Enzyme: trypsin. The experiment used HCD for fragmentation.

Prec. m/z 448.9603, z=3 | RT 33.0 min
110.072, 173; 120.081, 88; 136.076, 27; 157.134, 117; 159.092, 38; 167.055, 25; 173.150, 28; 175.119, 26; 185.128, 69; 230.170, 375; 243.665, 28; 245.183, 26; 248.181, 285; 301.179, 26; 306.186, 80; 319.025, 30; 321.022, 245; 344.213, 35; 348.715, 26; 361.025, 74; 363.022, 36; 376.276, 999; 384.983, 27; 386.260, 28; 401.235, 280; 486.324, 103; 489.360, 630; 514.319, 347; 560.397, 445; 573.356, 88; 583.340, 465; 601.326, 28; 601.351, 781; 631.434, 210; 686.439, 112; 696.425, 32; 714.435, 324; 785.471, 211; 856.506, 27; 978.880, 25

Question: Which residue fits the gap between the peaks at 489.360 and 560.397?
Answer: Gap 71.037: alanine (A), residue mass 71.037.

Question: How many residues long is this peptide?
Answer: Residue count: 9.

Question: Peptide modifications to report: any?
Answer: Affirmative: a TMT 6/10/11-plex tag on the N-terminus and a TMT 6/10/11-plex tag on K9.

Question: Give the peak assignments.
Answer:
ion	m/z
y1	376.276
y2	489.360
y2++	245.183
y3	560.397
y4	631.434
b1	344.213
b2	401.235
b3	514.319
b4	601.351
b5	714.435
b6	785.471
b7	856.506
b4-H2O	583.340
b5-H2O	696.425
a3	486.324
a4	573.356
a5	686.439
internal-LA-CO	157.134
internal-LA	185.128
intact tag	230.170

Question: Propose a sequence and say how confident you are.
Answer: {"(tmt)-NGLSLAALK(tmt)": 0.99}

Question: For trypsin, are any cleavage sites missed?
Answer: None.

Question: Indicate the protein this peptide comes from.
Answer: Histone H1.5 (H1-5, P16401), residues 58 to 66.

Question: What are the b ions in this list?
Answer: b1, b2, b3, b4, b5, b6 and b7.